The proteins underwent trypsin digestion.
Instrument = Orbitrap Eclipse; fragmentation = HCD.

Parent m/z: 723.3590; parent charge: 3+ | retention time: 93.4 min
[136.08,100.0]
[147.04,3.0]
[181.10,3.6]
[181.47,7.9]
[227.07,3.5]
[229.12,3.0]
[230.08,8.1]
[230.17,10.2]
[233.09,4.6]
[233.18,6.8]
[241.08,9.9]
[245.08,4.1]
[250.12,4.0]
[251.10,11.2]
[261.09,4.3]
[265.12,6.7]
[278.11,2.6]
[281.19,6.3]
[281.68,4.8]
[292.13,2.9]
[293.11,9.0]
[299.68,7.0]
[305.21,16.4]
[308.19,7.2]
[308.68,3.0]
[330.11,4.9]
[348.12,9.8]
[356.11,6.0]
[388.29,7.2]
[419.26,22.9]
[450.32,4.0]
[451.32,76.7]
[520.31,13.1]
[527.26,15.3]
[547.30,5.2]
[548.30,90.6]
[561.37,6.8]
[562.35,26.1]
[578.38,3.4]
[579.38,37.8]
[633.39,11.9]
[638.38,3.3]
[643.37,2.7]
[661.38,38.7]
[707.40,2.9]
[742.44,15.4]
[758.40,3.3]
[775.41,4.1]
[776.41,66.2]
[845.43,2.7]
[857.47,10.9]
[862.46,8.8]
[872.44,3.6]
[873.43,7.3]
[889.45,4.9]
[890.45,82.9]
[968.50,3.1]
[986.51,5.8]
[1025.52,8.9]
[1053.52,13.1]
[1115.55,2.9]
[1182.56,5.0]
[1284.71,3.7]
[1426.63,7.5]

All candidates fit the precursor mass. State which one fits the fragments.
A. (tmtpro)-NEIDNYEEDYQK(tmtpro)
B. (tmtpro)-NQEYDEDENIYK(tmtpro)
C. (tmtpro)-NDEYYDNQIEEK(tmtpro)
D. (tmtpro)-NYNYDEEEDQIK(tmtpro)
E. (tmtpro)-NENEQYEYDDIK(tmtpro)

A fits best. b and y ions that find a matching peak: 14 for A, 2 for B, 2 for C, 2 for D and 3 for E.

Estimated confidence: 0.99
What each peak is: imm Y 136.08; int(ED-H2O) 227.07; int(ID) 229.12; int(DN) 230.08; int(ED) 245.08; int(NY-CO) 250.12; int(YE-CO) 265.12; int(NY) 278.11; y2-NH3^2+ 281.68; int(YQ) 292.13; int(YE) 293.11; tag ion 305.21; b1 419.26; y1 451.32; a2 520.31; b2 548.30; y2-H2O 561.37; y2-NH3 562.35; y2 579.38; a3 633.39; b3-H2O 643.37; b3 661.38; y3 742.44; b4-H2O 758.40; b4 776.41; y4 857.47; a5 862.46; b5-H2O 872.44; b5-NH3 873.43; b5 890.45; y5-H2O 968.50; y5 986.51; a6 1025.52; b6 1053.52; y6 1115.55; b7 1182.56; b9 1426.63